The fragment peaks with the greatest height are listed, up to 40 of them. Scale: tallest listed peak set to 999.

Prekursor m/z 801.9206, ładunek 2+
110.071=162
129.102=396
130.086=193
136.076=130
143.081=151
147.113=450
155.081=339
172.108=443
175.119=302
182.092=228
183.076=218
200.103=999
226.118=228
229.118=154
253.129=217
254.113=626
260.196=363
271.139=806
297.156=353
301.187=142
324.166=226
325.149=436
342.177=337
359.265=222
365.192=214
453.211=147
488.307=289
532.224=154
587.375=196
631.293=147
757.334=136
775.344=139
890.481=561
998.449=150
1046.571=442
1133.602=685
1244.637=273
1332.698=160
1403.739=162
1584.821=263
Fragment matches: 147.113 [y1], 260.196 [y2], 359.265 [y3], 488.307 [y4], 587.375 [y5], 890.481 [y8], 1046.571 [y10], 1133.602 [y11], 1332.698 [y13], 1403.739 [y14], 200.103 [b2], 271.139 [b3], 342.177 [b4], 129.102 [y1-H2O], 130.086 [y1-NH3], 1244.637 [y12-NH3], 182.092 [b2-H2O], 183.076 [b2-NH3], 253.129 [b3-H2O], 254.113 [b3-NH3], 324.166 [b4-H2O], 325.149 [b4-NH3], 453.211 [b5-NH3], 998.449 [b11-H2O], 172.108 [a2], 143.081 [internal AA], 229.118 [internal EV]
Proposed peptides:
1. QAAAQSGVSSEVEVLK | firm
Modifications: none
Chemical formula: C67H115N19O26
Theoretical neutral mass: 1601.8261 Da
Precursor error: +0.4 ppm
Backbone bonds with an ion: 11 of 15

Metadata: The study covers Spodoptera frugiperda and Trichoplusia ni. The sample: strain: Sf21; material: cells; extract: tryptic peptides, high pH reversed-phase prefractionated; method: MaxQuant Andromeda peak list, HCD FTMS. The peptides result from digestion with trypsin. Processing: isotope clusters collapsed and converted to charge 1; other peaks left as measured.